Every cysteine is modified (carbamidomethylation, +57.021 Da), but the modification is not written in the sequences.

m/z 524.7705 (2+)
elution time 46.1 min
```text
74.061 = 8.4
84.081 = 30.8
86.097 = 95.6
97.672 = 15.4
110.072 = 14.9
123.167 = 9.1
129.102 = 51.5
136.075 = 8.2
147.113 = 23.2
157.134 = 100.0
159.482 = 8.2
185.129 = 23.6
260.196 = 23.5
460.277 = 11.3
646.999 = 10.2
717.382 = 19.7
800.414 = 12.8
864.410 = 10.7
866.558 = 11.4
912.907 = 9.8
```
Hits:
1. ALM[Oxidation]EQAELK, 99%
Modified residues: oxidation on M3
Calculated monoisotopic mass: 1047.5270 Da
Share of listed intensity explained: 81%
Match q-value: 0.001
From protein: Uncharacterized protein (LtaPh_2206691, A0A640KGV0)
Position in protein: 104-112
Observed mass: 1047.526 Da
Residues the ladder does not order: A1-L2, E4-Q5, A6-E7
Ions assigned:
imm K-NH3 84.081
imm L/I 86.097
y1-H2O 129.102
y1 147.113
a2 157.134
b2 185.129
y2 260.196
y4 460.277
y6 717.382
y7-CH4SO 800.414
y7 864.410

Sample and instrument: The study covers Leishmania tarentolae and Trypanosoma cruzi cruzi. The protease used was trypsin. Instrument for these spectra: Q Exactive.